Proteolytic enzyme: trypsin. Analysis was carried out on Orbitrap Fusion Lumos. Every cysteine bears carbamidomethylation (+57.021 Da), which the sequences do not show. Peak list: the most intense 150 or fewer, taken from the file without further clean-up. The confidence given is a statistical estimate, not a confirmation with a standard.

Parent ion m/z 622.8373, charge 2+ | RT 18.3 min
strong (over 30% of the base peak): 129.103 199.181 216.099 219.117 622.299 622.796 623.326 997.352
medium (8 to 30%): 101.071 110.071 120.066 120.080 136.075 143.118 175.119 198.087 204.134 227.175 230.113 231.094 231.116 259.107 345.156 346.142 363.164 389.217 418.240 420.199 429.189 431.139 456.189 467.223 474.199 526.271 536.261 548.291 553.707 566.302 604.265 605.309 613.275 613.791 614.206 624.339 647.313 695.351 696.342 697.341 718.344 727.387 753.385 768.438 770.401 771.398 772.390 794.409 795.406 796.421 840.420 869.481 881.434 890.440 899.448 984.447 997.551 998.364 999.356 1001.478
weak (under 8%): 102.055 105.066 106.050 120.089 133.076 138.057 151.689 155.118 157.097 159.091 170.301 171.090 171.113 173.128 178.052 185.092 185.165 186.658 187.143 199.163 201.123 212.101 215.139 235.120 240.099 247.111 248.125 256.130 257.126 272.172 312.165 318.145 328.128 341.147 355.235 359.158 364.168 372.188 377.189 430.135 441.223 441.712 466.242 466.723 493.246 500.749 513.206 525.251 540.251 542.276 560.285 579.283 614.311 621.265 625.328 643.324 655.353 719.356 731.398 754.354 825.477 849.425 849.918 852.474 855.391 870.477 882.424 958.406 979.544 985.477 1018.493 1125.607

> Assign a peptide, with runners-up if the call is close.
1) LIQYHLTQQT [0.99]

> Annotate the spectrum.
120.066 y(1) +T
248.125 y(2) +Q
727.387 y(6)
890.440 y(7) +Y
1018.493 y(8) +Q
566.302 y(9)^2 +I
227.175 b(2) +LI
355.235 b(3) +Q
655.353 b(5) +YH
768.438 b(6) +L
869.481 b(7) +T
997.551 b(8) +Q
1125.607 b(9) +Q
102.055 y(1)-18
230.113 y(2)-18
231.094 y(2)-17
359.158 y(3)-17
1001.478 y(8)-17
500.749 y(8)-18^2
852.474 b(7)-17
979.544 b(8)-18
199.181 a(2)
614.311 precursor-17^2
429.189 QYH internal
542.276 IQYH internal
101.071 Imm-Q
110.071 Imm-H
136.075 Imm-Y
870.477 b(7)+i

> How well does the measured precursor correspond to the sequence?
Theory gives m/z 622.8353; the error is then +3.2 ppm.

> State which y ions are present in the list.
y1, y2, y6, y7, y8 and y9.

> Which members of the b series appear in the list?
b2, b3, b5, b6, b7, b8 and b9.